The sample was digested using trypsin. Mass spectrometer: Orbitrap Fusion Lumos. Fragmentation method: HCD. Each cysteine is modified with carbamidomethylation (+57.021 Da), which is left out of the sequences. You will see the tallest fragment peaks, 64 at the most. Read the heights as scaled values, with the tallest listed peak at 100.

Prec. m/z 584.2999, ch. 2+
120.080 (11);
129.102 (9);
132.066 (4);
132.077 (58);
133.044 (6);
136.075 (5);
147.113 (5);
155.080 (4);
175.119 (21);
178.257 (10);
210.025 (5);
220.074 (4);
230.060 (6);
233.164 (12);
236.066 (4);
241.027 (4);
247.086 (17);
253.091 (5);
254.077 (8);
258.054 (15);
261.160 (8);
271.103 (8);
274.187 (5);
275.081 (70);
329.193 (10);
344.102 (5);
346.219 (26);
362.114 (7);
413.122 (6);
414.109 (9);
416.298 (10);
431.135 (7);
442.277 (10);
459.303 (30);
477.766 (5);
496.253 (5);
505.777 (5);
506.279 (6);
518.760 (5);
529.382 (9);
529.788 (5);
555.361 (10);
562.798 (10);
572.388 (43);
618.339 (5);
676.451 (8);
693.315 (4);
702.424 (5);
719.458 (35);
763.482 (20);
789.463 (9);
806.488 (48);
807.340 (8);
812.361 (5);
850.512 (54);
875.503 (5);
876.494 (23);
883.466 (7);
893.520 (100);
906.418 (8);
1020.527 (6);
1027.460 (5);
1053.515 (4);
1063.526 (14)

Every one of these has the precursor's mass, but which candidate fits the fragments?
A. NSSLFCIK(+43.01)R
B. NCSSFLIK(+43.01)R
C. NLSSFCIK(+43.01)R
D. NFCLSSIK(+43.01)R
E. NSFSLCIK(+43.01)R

The peptide is NCSSFLIK(+43.01)R (B). Matched b and y ions: 3 for A, 9 for B, 3 for C, 3 for D and 3 for E.

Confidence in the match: 0.90
Fragment assignments: 175.119 (y1 +R), 346.219 (y2 +K(+43.01)), 459.303 (y3 +I), 572.388 (y4 +L), 719.458 (y5 +F), 806.488 (y6 +S), 893.520 (y7 +S), 275.081 (b2 +NC), 362.114 (b3 +S), 329.193 (y2-NH3), 442.277 (y3-NH3), 555.361 (y4-NH3), 702.424 (y5-NH3), 789.463 (y6-NH3), 875.503 (y7-H2O), 876.494 (y7-NH3), 258.054 (b2-NH3), 344.102 (b3-H2O), 431.135 (b4-H2O), 247.086 (a2), 233.164 (FL-CO internal), 261.160 (FL internal), 120.080 (imm(F)), 133.044 (imm(C(cam)))